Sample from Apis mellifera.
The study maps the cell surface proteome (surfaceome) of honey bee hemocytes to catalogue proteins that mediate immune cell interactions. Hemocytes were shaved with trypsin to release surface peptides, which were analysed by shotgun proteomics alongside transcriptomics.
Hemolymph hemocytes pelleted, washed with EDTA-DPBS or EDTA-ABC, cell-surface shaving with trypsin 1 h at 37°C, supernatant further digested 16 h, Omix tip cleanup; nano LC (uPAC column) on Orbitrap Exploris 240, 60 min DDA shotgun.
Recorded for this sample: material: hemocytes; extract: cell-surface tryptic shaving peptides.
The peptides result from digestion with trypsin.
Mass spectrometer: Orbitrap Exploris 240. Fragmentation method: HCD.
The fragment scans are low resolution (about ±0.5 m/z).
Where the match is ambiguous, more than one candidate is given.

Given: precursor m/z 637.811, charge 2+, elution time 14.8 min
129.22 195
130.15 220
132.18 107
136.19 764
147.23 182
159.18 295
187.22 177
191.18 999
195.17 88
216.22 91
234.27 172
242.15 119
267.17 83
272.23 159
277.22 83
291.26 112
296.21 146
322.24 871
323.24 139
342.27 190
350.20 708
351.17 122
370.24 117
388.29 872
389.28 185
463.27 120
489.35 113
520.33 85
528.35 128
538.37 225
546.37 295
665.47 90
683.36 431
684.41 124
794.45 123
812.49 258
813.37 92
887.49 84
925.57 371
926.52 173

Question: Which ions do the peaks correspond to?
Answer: 388.29: y4, 322.24: a2, 350.20: b2, 683.36: y7, 925.57: y9, 546.37: y6, 159.18: Imm-W, 812.49: y8, 130.15: y1-NH3, 129.22: y1-H2O, 342.27: y7++, 389.28: y4 isotope, 147.23: y1, 926.52: y9 isotope, 234.27: y2, 528.35: y6-H2O, 684.41: y7 isotope, 794.45: y8-H2O, 351.17: b2 isotope, 463.27: b3, 370.24: y4-H2O, 489.35: y5, 291.26: y3, 813.37: y8 isotope, 216.22: y2-H2O, 887.49: b7

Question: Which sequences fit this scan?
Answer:
* YWLEHGTPGSK (0.99)

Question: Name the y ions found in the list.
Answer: y1, y2, y3, y4, y5, y6, y7, y8 and y9.